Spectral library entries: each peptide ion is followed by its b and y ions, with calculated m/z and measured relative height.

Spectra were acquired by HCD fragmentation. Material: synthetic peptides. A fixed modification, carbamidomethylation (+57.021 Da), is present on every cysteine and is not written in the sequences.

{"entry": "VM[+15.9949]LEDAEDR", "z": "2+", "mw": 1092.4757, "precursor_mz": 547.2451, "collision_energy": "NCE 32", "peaks": [[847.379,1000,"y7"],[247.111,422,"b2"],[734.295,384,"y6"],[605.253,258,"y5"],[175.119,211,"y1"],[490.226,172,"y4"],[290.146,97,"y2"],[497.711,88,"y8²⁺"],[994.415,74,"y8"],[360.195,70,"b3"],[419.188,35,"y3"]]}

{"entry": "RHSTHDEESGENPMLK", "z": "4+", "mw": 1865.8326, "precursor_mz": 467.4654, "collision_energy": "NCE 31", "peaks": [[488.290,1000,"y4"],[568.739,870,"b10²⁺"],[633.261,694,"b11²⁺"],[496.713,673,"b8²⁺"],[367.670,555,"b6²⁺"],[432.191,502,"b7²⁺"],[244.649,458,"y4²⁺"],[540.229,450,"b9²⁺"],[260.197,305,"y2"],[602.333,263,"y5"],[690.282,256,"b12²⁺"],[147.113,230,"y1"],[391.237,182,"y3"],[734.333,153,"b6"],[482.247,96,"b4"],[331.478,81,"b8³⁺"],[294.167,78,"b2"],[288.463,72,"b7³⁺"],[863.375,58,"b7"],[310.157,49,"b5²⁺"],[381.199,46,"b3"],[360.488,37,"b9³⁺"],[992.418,34,"b8"],[731.376,24,"y6"],[788.397,21,"y7"],[301.670,18,"y5²⁺"],[147.587,17,"b2²⁺"]]}

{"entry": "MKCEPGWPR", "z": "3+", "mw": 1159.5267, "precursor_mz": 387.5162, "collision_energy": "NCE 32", "peaks": [[272.172,1000,"y2"],[175.119,632,"y1"],[515.273,530,"y4"],[612.325,311,"y5"],[458.251,257,"y3"],[306.666,104,"y5²⁺"],[136.589,82,"y2²⁺"],[901.398,66,"y7"],[420.173,62,"b3"],[549.216,53,"b4"],[260.143,49,"b2"],[741.368,42,"y6"],[703.290,23,"b6"]]}

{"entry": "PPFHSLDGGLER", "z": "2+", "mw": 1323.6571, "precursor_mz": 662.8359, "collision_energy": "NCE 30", "peaks": [[614.309,1000,"y11²⁺"],[531.289,492,"y5"],[846.432,487,"y8"],[492.249,438,"y9²⁺"],[983.490,308,"y9"],[794.383,246,"b7"],[1130.559,219,"y10"],[565.783,195,"y10²⁺"],[1227.612,189,"y11"],[175.119,172,"y1"],[759.400,162,"y7"],[479.240,144,"b4"],[342.181,123,"b3"],[646.315,118,"y6"],[1150.553,104,"b11"],[566.272,99,"b5"],[1021.510,65,"b10"],[195.113,40,"b2"],[908.426,26,"b9"]]}

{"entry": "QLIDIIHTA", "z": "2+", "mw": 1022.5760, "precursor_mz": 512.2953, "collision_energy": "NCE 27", "peaks": [[669.357,1000,"y6"],[782.441,614,"y7"],[328.162,433,"y3"],[554.330,340,"y5"],[441.246,312,"y4"],[242.150,277,"b2"],[391.724,169,"y7²⁺"],[191.103,120,"y2"],[355.234,77,"b3"],[895.525,70,"y8"],[467.771,58,"b8²⁺"],[417.248,32,"b7²⁺"],[470.261,24,"b4"],[583.345,21,"b5"],[833.488,13,"b7"],[696.429,10,"b6"]]}

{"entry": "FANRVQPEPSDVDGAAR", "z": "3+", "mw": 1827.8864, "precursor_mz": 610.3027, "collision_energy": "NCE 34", "peaks": [[887.422,1000,"y9"],[716.384,726,"b6"],[374.215,440,"y4"],[588.310,368,"y6"],[588.325,368,"b5"],[942.479,286,"b8"],[790.369,270,"y8"],[489.242,266,"y5"],[489.257,266,"b4"],[444.215,189,"y9²⁺"],[703.337,162,"y7"],[358.696,117,"b6²⁺"],[1113.517,98,"y11"],[805.898,89,"y15²⁺"],[175.119,78,"y1"],[407.222,65,"b7²⁺"],[219.113,55,"b2"],[841.416,51,"y16²⁺"],[471.743,33,"b8²⁺"],[1241.576,20,"y12"],[1241.591,20,"b11"],[246.156,17,"y2"],[294.666,14,"b5²⁺"],[245.132,13,"b4²⁺"],[1016.464,13,"y10"],[557.262,13,"y11²⁺"],[317.193,9,"y3"],[333.156,6,"b3"],[670.833,6,"b12²⁺"]]}

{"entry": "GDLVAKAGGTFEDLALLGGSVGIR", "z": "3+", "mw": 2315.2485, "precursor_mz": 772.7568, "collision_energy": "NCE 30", "peaks": [[645.368,1000,"y7"],[758.452,388,"y8"],[588.346,222,"y6"],[871.536,179,"y9"],[631.307,109,"b13²⁺"],[175.119,99,"y1"],[942.573,93,"y10"],[1261.606,93,"b13"],[723.367,92,"b15²⁺"],[687.849,91,"b14²⁺"],[345.224,66,"y3"],[531.325,57,"y5"],[286.140,56,"b3"],[385.208,46,"b4"],[385.214,46,"b9²⁺"],[444.293,41,"y4"],[288.203,40,"y2"],[509.272,31,"b11²⁺"],[655.377,30,"b7"],[456.245,27,"b5"],[379.730,21,"y8²⁺"]]}